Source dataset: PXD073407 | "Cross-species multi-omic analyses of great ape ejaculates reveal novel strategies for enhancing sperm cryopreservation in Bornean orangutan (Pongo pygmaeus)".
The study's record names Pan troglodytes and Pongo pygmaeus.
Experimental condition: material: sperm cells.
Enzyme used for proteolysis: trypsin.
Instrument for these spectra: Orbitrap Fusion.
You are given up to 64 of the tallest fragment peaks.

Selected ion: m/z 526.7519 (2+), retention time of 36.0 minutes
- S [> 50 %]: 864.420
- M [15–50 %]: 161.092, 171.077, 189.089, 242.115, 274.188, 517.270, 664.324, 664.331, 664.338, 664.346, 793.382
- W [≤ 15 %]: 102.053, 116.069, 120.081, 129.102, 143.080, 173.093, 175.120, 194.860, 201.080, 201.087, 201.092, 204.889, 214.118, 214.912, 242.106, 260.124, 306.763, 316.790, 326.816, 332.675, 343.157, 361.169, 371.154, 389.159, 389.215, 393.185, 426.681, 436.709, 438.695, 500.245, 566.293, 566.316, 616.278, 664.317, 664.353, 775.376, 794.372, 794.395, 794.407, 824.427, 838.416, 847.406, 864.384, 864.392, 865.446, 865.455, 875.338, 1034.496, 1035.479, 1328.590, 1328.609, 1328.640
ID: STAEFQDVR
Assignment confidence: confident
Could also be: none in contention
PTMs: none; Calculated monoisotopic mass: 1051.4934 Da; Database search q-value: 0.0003; Measured neutral mass: 1051.489 Da; Order not fixed by the main ion series: S1-T2
Fragment matches: 175.12 y1 | 274.19 y2 | 389.22 y3 | 517.27 y4 | 664.34 y5 | 332.68 y5(2+) | 793.38 y6 | 864.42 y7 | 189.09 b2 | 260.12 b3 | 500.25 y4-NH3 | 775.38 y6-H2O | 847.41 y7-NH3 | 171.08 b2-H2O | 242.12 b3-H2O | 371.15 b4-H2O | 161.09 a2 | 173.09 int TA | 201.09 int AE | 120.08 immonium F